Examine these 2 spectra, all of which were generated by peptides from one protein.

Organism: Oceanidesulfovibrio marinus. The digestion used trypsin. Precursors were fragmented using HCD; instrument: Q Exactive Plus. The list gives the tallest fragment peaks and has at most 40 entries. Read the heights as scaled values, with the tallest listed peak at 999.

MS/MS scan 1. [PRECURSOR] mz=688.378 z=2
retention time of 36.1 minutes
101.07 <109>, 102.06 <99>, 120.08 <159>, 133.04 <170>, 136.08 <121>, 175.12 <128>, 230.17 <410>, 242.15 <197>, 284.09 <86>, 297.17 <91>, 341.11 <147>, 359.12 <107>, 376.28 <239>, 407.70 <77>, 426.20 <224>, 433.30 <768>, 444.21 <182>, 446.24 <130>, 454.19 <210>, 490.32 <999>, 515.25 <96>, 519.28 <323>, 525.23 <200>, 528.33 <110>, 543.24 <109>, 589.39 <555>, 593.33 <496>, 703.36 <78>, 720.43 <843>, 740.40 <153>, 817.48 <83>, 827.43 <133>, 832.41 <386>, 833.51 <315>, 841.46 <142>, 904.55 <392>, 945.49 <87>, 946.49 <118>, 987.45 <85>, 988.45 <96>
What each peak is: a1 (102.06), cleaved tag (230.17), int(GIA) (242.15), b3-H2O (284.09), b4-H2O (341.11), b4 (359.12), y1 (376.28), y2 (433.30), b5-H2O (454.19), y3 (490.32), a6 (515.25), b6-H2O (525.23), b6 (543.24), y4 (589.39), y5 (720.43), y6 (833.51), y7 (904.55)
Match: EGDGIAIMVGGK(+229.16) (near certain)

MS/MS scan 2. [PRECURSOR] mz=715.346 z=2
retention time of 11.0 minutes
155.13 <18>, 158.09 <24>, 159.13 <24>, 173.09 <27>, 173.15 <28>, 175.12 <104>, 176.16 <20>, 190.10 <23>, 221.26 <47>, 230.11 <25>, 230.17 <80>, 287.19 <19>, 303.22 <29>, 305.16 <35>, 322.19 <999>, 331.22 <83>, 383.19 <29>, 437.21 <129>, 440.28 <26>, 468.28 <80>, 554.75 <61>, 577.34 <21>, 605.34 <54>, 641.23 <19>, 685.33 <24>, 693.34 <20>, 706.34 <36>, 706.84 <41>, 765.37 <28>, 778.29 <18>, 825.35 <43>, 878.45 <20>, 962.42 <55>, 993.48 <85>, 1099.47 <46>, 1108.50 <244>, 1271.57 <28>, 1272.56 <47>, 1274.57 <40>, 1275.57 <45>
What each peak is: y1-NH3 (158.09), y1 (175.12), cleaved tag (230.17), a1 (303.22), y2-NH3 (305.16), y2 (322.19), b1 (331.22), b4(2+) (383.19), y3 (437.21), a2 (440.28), b2 (468.28), b7(2+) (554.75), a3 (577.34), b3 (605.34), precursor-H2O(2+) (706.34), precursor-NH3(2+) (706.84), b4 (765.37), y6 (825.35), b5 (878.45), y7 (962.42), b6 (993.48), y8 (1099.47), b7 (1108.50)
Match: (+229.16)-THHC(+57.02)IDDFR (near certain)

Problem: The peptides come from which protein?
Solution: Dissimilatory-type sulfite reductase subunit beta (dsrB, A0A6P1ZKV4).

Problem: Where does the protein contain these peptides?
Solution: EGDGIAIMVGGK (277-288), THHCIDDFR (358-366).

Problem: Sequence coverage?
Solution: The coverage comes to 21 of 386 residues, or 5%.